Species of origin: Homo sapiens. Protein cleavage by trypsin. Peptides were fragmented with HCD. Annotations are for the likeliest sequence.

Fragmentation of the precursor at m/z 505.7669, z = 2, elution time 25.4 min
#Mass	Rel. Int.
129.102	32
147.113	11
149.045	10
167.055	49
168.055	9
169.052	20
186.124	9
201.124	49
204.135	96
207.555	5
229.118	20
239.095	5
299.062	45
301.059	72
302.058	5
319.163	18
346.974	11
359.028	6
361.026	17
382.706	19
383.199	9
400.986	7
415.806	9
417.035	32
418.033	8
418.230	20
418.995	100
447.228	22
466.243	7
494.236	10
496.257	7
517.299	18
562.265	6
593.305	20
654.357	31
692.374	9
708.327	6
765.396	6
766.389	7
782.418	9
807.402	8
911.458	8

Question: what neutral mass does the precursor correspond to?
Applying (m/z − 1.00728) × 2 yields 1009.519 Da.

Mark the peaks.
y1 +K at 147.113, y2 +G at 204.135, y3 +D at 319.163, y4 +V at 418.230, y5 +V at 517.299, y6 +H at 654.357, y7 +Q at 782.418, y8 +E at 911.458, b2 +VE at 229.118, b4 +QH at 494.236, b5 +V at 593.305, b6 +V at 692.374, b7 +D at 807.402, y1-H2O at 129.102, y2-H2O at 186.124, y7-NH3 at 765.396, y7-H2O^2 at 382.706, y7-NH3^2 at 383.199, y8-H2O^2 at 447.228, a2 at 201.124, a4 at 466.243

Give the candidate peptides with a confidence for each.
1) VEQHVVDGK [99%]

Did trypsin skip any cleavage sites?
None.